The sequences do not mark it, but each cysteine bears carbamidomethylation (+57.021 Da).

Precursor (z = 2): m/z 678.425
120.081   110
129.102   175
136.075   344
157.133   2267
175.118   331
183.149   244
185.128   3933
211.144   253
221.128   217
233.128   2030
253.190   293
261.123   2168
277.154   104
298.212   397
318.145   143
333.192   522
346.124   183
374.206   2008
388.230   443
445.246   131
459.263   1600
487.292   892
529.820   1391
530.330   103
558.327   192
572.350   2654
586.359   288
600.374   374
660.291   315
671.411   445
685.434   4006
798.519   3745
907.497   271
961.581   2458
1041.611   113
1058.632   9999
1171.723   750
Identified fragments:
mz,ion
175.118,y1
388.230,y3
459.263,y4
572.350,y5
685.434,y6
798.519,y7
961.581,y8
1058.632,y9
529.820,y9 2+
1171.723,y10
586.359,y10 2+
185.128,b2
298.212,b3
558.327,b5
671.411,b6
1041.611,y9-NH3
157.133,a2
530.330,a5
183.149,internal-LP-CO
211.144,internal-LP
233.128,internal-PY-CO
261.123,internal-PY
277.154,internal-YL
374.206,internal-LPY
487.292,internal-ILPY
600.374,internal-PYLLL
136.075,immonium Y
Sequences that fit:
1. AILPYLLLANVR 99%
Modifications: none
Formula: C65H110N16O15
Calculated monoisotopic mass: 1354.8337 Da
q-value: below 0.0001
Observed mass: 1354.835 Da
Order not fixed by the main ion series: A1-I2, N10-V11

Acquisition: Sample organism: Sordaria macrospora. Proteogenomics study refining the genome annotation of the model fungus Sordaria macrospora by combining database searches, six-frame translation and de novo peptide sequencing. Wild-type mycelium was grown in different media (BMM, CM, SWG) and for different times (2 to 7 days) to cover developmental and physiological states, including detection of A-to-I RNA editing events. Experimental condition: strain: R19027 (wild type); genotype: wild type; genome: PRJNA391581; material: mycelium; time: 7 days; medium: BMM liquid medium; method: trypsin digestion, pH 8. Protein cleavage by trypsin.